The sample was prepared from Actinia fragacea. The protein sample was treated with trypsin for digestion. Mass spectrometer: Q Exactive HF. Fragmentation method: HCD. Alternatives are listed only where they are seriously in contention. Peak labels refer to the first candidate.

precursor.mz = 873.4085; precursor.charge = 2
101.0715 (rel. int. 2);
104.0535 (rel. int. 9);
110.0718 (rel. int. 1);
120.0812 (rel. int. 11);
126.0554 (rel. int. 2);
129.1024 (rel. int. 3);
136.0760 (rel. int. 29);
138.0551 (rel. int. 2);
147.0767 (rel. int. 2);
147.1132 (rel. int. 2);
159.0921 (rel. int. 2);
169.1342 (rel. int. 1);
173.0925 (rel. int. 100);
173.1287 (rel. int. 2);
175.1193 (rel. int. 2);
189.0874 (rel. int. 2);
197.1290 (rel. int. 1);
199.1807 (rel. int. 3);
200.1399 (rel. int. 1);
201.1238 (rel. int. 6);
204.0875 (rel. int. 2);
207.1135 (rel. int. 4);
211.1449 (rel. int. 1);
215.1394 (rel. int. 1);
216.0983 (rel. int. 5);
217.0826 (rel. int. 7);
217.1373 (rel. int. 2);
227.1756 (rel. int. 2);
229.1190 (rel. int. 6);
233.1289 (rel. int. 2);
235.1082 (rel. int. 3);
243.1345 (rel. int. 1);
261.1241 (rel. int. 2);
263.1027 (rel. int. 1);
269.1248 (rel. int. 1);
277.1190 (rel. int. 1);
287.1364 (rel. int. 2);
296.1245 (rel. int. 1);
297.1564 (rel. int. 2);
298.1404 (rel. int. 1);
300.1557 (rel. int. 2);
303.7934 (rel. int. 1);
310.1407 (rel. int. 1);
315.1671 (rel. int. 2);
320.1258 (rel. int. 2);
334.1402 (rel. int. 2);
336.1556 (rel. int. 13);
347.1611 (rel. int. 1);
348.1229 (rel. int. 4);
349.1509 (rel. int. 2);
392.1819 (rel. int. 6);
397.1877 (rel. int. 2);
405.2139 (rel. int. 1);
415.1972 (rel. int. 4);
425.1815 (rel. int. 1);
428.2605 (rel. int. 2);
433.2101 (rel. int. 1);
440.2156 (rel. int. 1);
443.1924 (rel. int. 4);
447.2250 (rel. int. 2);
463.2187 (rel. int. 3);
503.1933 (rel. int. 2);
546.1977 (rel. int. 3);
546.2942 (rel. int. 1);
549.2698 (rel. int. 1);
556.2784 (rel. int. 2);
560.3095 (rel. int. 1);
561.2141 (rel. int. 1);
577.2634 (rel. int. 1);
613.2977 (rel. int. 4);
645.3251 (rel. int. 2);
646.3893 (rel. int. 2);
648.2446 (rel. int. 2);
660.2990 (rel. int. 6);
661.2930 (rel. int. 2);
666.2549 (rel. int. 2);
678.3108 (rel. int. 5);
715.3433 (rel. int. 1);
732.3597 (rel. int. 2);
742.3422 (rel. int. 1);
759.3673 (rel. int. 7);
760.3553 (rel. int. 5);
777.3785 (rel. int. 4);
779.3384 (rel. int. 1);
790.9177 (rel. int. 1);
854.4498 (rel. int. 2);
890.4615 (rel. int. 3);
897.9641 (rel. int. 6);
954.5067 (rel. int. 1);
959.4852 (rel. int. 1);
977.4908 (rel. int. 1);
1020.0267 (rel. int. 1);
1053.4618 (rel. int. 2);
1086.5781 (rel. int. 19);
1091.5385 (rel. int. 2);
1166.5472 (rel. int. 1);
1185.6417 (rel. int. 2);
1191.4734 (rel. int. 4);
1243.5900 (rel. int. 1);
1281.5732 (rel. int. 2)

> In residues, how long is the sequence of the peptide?
A total of 17 residues.

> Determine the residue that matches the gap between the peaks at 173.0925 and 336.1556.
The peaks are 163.0631 apart, matching tyrosine (Y) with residue mass 163.0633.

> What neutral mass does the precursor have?
1744.802 Da. Working: subtract the proton mass 1.00728 from the m/z, then multiply by 2.

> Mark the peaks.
{"104.0535": "M immonium", "136.0760": "Y immonium", "173.0925": "y2", "189.0874": "internal ST", "201.1238": "a2", "207.1135": "internal YA-CO", "216.0983": "internal NT", "229.1190": "b2", "233.1289": "internal YP-CO", "235.1082": "internal YA", "261.1241": "internal YP", "269.1248": "internal ANT-H2O", "287.1364": "internal ANT", "297.1564": "internal NTV-H2O", "315.1671": "internal NTV", "320.1258": "internal STM", "336.1556": "y3", "349.1509": "internal YAN", "392.1819": "b3", "463.2187": "b4", "549.2698": "a5", "577.2634": "b5", "660.2990": "b6-H2O", "678.3108": "b6", "759.3673": "b7-H2O", "760.3553": "b7-NH3", "777.3785": "b7", "890.4615": "b8", "959.4852": "b9-H2O", "977.4908": "b9", "1091.5385": "b11"}

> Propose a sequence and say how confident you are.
{"DLYANTVLSGGSTMYPG": "very strong, 99%"}

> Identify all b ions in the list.
b2, b3, b4, b5, b6, b7, b8, b9 and b11.

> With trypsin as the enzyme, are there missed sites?
Missed sites: 0.